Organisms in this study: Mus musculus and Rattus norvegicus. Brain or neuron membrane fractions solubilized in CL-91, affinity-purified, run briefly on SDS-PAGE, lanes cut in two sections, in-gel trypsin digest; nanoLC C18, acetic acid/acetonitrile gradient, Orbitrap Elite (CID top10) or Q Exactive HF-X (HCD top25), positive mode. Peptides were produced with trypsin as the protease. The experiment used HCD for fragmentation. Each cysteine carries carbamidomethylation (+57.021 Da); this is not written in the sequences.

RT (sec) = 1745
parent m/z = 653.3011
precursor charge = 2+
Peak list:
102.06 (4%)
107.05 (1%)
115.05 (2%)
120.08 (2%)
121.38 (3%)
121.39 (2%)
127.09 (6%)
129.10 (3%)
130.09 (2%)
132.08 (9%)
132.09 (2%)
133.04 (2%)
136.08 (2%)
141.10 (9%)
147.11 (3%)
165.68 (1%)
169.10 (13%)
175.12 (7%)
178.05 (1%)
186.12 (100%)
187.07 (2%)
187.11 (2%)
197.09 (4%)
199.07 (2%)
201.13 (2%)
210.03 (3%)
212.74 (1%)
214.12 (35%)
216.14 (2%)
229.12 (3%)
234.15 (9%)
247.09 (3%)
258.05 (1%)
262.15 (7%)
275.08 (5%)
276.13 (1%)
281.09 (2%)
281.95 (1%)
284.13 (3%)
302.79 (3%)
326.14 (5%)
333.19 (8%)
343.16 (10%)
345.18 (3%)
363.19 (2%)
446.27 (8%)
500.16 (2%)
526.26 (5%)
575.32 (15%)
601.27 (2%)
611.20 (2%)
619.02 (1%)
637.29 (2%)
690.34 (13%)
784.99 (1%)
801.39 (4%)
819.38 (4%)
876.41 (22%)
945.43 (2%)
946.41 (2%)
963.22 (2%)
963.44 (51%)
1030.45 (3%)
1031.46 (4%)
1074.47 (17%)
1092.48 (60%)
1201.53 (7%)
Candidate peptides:
1. NVESGEDELASR (0.99)
Explained intensity: 73% | Cleavages seen: 10 of 11 | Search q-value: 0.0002 | From protein: Serine/threonine-protein phosphatase PGAM5, mitochondrial (Pgam5, G3V9N1) | Precursor neutral mass: 1304.588 Da | Residues the ladder does not order: N1-V2
Explained peaks: 102.06 is E immonium; 175.12 is y1; 186.12 is a2; 187.07 is int(GE); 197.09 is b2-NH3; 201.13 is int(VE-CO); 214.12 is b2; 229.12 is int(VE); 262.15 is y2; 326.14 is b3-NH3; 333.19 is y3; 343.16 is b3; 446.27 is y4; 575.32 is y5; 690.34 is y6; 819.38 is y7; 876.41 is y8; 945.43 is y9-H2O; 946.41 is y9-NH3; 963.44 is y9; 1074.47 is y10-H2O; 1092.48 is y10